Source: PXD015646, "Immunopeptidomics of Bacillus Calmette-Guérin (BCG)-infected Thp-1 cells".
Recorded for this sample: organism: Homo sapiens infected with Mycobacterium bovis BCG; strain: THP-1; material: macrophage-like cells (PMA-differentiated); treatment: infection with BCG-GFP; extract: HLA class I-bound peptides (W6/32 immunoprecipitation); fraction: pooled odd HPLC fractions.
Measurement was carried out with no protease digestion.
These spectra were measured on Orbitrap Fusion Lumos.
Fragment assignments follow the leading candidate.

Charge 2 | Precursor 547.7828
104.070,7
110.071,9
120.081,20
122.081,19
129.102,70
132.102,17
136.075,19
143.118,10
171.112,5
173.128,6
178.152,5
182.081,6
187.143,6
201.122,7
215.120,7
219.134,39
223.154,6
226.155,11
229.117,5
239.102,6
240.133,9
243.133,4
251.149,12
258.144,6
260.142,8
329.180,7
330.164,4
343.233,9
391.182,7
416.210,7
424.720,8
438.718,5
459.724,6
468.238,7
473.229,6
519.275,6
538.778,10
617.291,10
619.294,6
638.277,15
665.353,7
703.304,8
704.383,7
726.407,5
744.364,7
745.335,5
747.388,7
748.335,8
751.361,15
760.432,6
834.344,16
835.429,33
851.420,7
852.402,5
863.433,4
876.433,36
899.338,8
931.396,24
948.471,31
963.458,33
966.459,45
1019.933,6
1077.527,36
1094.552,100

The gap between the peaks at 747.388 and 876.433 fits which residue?
Gap 129.045: glutamate (E), residue mass 129.043.

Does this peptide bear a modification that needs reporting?
No modifications to list.

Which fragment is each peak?
y1 +L: 132.10
y2 +S: 219.13
y6: 704.38
y7 +M: 835.43
y8 +M: 966.46
b2 +KM: 260.14
b3 +M: 391.18
b4 +K: 519.28
b6 +DL: 747.39
b7 +E: 876.43
b7^2: 438.72
b8 +S: 963.46
y2-H2O: 201.12
y3-H2O: 330.16
b8-H2O^2: 473.23
prec-H2O^2: 538.78
prec: 1094.55

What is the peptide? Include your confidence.
KMMKDLESL
Confidence: 0.99

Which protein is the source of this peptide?
Stromal interaction molecule 2 (STIM2, Q9P246, Homo sapiens), residues 247 to 255.

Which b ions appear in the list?
b2, b3, b4, b6, b7 and b8.